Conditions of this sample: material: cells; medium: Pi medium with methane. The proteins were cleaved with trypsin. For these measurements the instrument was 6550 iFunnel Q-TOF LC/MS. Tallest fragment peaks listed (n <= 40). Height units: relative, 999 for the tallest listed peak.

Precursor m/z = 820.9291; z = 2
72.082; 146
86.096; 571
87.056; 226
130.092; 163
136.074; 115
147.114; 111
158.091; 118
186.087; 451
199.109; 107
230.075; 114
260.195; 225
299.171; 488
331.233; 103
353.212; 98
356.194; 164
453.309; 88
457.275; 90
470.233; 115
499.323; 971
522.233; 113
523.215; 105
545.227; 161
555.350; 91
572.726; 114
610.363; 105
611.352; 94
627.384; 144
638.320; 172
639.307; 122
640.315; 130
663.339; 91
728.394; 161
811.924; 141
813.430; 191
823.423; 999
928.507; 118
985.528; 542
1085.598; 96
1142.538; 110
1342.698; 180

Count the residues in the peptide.
Its length is 17 residues.

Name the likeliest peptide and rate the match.
NALGNSVGDSVQPAAIK (0.99)

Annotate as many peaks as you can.
72.082 -> imm(V); 86.096 -> imm(L/I); 87.056 -> a1+; 147.114 -> y1+; 158.091 -> a2+; 186.087 -> b2+; 260.195 -> y2+; 299.171 -> b3+; 331.233 -> y3+; 356.194 -> b4+; 470.233 -> b5+; 499.323 -> y5+; 610.363 -> y6-NH3+; 627.384 -> y6+; 638.320 -> b7-H2O+; 639.307 -> b7-NH3+; 663.339 -> y14-NH3++; 728.394 -> y15++; 811.924 -> parent-H2O++; 928.507 -> y9+; 985.528 -> y10+; 1142.538 -> b12+; 1342.698 -> y14+

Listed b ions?
b2, b3, b4, b5 and b12.

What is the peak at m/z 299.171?
For m/z 299.171, the assignment is b3+: the first 3 residues (NAL), charge 1+.

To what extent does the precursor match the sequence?
m/z (calc) = 820.9338; error = -5.7 ppm.